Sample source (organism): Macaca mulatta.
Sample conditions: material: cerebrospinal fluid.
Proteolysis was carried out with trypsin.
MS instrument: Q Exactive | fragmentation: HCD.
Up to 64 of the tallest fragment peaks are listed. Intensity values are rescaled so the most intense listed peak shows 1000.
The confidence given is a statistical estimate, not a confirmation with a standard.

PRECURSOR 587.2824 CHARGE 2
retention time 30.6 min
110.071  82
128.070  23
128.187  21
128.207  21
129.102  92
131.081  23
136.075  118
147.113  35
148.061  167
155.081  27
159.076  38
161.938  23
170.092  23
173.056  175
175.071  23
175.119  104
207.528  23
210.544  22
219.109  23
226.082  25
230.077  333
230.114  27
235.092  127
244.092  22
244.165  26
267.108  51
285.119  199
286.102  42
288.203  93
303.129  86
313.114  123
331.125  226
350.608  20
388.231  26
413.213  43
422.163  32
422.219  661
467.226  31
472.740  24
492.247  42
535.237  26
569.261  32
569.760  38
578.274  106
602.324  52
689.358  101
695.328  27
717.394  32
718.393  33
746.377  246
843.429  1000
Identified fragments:
  175.119 y1
  288.203 y2
  602.324 y5
  689.358 y6
  746.377 y7
  843.429 y8
  422.219 y8++
  472.740 y9++
  173.056 b2
  230.077 b3
  331.125 b4
  413.213 y8-H2O++
  492.247 y10-H2O++
  313.114 b4-H2O
  303.129 a4
  578.274 p-H2O++
  131.081 int. GT-CO
  155.081 int. PG
  159.076 int. GT
Ranked matches:
1. DGGTPGSGQELR (0.90)
Formula: C46H76N16O20 | Calculated mass: 1172.5422 Da | Share of listed intensity explained: 70% | Measured neutral mass: 1172.550 Da